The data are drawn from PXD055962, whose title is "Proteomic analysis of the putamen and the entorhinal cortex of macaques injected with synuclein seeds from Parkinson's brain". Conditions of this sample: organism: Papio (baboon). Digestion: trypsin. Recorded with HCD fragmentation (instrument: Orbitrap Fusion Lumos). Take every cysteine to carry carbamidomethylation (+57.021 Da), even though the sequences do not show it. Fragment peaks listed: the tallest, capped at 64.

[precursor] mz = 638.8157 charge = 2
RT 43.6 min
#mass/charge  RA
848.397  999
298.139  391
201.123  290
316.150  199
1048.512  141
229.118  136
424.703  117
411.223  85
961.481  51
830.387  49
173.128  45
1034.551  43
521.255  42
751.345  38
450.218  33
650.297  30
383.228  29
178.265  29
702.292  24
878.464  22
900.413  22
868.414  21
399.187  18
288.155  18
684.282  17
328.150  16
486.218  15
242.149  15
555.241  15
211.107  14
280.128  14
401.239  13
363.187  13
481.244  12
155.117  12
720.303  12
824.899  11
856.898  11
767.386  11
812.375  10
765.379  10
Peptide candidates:
#1 DLSIPTEASSEK, probability 99%
Mods: none
Formula: C53H89N13O23
Theoretical neutral mass: 1275.6194 Da
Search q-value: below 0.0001
Source protein: Microtubule-associated protein (MAP2, A0A8I5R684)
Protein positions: 1085-1096
Neutral mass: 1275.617 Da
Interpreted peaks: {"a2": 201.12, "b2-H2O": 211.11, "b2": 229.12, "a3": 288.16, "b3-H2O": 298.14, "b3": 316.15, "PTE internal": 328.15, "y3": 363.19, "PTEA internal": 399.19, "b4-H2O": 411.22, "y8^2": 424.70, "y4": 450.22, "y9^2": 481.24, "PTEAS internal": 486.22, "y5": 521.26, "y6": 650.30, "y7": 751.35, "y8-H2O": 830.39, "y8": 848.40, "y9": 961.48, "y10": 1048.51}